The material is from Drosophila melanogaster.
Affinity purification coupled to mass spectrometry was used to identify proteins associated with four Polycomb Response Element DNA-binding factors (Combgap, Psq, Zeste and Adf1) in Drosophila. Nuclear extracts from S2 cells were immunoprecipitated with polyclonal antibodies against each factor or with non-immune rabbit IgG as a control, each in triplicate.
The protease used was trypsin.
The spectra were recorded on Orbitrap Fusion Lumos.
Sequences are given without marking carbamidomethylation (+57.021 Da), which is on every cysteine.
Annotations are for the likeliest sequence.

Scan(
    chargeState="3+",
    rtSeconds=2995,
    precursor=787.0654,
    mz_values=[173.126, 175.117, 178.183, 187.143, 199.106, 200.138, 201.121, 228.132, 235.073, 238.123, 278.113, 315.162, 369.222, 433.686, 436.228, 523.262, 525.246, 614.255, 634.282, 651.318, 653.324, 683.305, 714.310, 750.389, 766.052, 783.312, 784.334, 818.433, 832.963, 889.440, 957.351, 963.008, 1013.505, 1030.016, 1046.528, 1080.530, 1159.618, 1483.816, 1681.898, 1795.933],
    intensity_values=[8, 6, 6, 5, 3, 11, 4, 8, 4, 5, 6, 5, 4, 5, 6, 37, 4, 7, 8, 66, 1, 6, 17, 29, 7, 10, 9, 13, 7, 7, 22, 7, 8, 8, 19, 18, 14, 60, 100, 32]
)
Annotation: 175.12 is y1, 818.43 is y7, 1046.53 is y9, 1159.62 is y10, 1483.82 is y14, 1681.90 is y16, 1795.93 is y17, 963.01 is y18²⁺, 201.12 is b2, 173.13 is a2, 199.11 is int. PT, 228.13 is int. AGV, 235.07 is int. SM[Oxidation]
Proposed sequence: TVSM[Oxidation]ENPTPAGVIDISDDVVKR
Probability correct: 90%
Alternatives: none
Chemical formula: C99H167N27O37S; Calculated mass: 2358.1737 Da; Error: +0.3 ppm; Intensity explained: 46%; From protein: D.melanogaster coding region cloned by GAL4 enhancer trap line (Chchd3, Q24269); Location: 13-34; Protein's organism: Drosophila melanogaster; Observed mass: 2358.174 Da